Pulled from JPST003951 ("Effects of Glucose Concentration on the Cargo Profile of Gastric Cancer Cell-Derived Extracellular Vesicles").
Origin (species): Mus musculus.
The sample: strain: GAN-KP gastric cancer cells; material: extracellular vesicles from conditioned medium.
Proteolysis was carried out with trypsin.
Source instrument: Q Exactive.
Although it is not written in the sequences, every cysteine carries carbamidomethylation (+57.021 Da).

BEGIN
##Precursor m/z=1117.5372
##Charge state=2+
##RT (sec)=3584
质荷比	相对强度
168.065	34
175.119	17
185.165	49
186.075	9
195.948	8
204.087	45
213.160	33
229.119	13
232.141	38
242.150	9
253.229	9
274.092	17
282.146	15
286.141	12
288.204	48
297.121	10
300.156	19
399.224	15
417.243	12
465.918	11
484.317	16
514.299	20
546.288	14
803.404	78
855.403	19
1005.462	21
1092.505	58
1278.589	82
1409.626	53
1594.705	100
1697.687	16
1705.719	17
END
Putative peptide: LVEGLQGQMWSSDWAEELR 99%
PTMs: none
Calculated monoisotopic mass: 2233.0474 Da
Share of listed intensity explained: 73%
Bond coverage: 12 of 18
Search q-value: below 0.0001
Source protein: 2-hydroxyacyl-CoA lyase 2 (Ilvbl, Q8BU33)
Residues: 405-423
Precursor neutral mass: 2233.060 Da
Residues whose order the peaks leave open: L1-V2, E3-G4, L5-Q6, G7-Q8, S12-D13, W14-A15
Peak identities:
175.119 → y1 +R
288.204 → y2 +L
417.243 → y3 +E
546.288 → y4 +E
803.404 → y6 +WA
1005.462 → y8 +SD
1092.505 → y9 +S
1278.589 → y10 +W
1409.626 → y11 +M
1594.705 → y13 +GQ
213.160 → b2 +LV
399.224 → b4 +EG
1705.719 → y14-NH3
185.165 → a2
229.119 → int VE
242.150 → int LQ
282.146 → int EGL-H2O
286.141 → int VEG
300.156 → int EGL